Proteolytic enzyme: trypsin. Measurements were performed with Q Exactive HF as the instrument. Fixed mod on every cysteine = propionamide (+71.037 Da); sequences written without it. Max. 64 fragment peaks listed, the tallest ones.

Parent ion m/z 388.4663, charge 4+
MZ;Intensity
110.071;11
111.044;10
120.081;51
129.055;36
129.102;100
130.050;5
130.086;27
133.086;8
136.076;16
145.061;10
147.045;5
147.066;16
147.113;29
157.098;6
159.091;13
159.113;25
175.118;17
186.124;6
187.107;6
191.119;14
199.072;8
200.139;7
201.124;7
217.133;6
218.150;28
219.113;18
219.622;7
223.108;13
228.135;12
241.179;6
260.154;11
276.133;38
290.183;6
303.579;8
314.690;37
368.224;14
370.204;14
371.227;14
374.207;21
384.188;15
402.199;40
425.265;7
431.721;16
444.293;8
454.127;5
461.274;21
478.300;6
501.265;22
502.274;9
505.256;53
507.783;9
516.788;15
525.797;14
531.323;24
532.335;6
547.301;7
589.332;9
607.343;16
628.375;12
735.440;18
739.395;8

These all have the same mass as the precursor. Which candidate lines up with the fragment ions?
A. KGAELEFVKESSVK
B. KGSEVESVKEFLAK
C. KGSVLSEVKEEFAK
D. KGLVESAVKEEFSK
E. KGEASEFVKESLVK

Chosen: B (KGSEVESVKEFLAK).

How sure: very strong
Ions assigned:
mz,ion
129.102,y(1)-H2O
120.081,F immonium
402.199,b(4)
147.113,y(1)
218.150,y(2)
130.086,y(1)-NH3
501.265,b(5)
461.274,y(8) 2+
735.440,y(6)
607.343,y(5)
384.188,b(4)-H2O
516.788,y(9)-H2O 2+
368.224,y(6) 2+
525.797,y(9) 2+
589.332,y(5)-H2O
200.139,y(2)-H2O
201.124,y(2)-NH3
186.124,b(2)
478.300,y(4)